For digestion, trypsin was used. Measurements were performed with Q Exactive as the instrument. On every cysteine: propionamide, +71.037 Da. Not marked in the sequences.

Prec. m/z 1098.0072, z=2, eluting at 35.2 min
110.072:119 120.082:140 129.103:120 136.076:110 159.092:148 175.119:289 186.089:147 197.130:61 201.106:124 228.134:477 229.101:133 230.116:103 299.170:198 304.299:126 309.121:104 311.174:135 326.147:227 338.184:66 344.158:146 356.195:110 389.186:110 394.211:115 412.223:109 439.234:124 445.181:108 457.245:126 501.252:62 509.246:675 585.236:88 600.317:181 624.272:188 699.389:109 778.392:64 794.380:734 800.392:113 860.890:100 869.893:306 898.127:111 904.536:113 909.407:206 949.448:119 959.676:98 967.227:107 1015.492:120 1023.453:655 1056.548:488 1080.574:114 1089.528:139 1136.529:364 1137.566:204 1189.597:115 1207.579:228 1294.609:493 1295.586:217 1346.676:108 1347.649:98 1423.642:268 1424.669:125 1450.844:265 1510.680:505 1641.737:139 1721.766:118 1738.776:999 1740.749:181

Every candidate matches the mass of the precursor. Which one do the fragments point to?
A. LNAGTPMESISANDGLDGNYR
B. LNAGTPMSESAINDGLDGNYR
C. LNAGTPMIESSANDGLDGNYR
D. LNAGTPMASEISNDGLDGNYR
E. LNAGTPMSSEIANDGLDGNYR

The answer is B. b and y ion matches: 16 for A, 19 for B, 15 for C, 15 for D and 17 for E.

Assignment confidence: 99%
Annotated peaks: {"Y immonium": 136.076, "y1+": 175.119, "int. NA": 186.089, "int. PM-CO": 201.106, "b2+": 228.134, "int. PM": 229.101, "int. AGT": 230.116, "b3+": 299.170, "y2+": 338.184, "int. NAGT": 344.158, "b4+": 356.195, "b5-H2O+": 439.234, "b5+": 457.245, "y4+": 509.246, "y5+": 624.272, "y7+": 794.380, "y16-H2O++": 860.890, "y16++": 869.893, "y8+": 909.407, "y9+": 1023.453, "y10+": 1136.529, "y11+": 1207.579, "y12+": 1294.609, "y13+": 1423.642, "y14+": 1510.680, "y15+": 1641.737, "y16-NH3+": 1721.766, "y16+": 1738.776}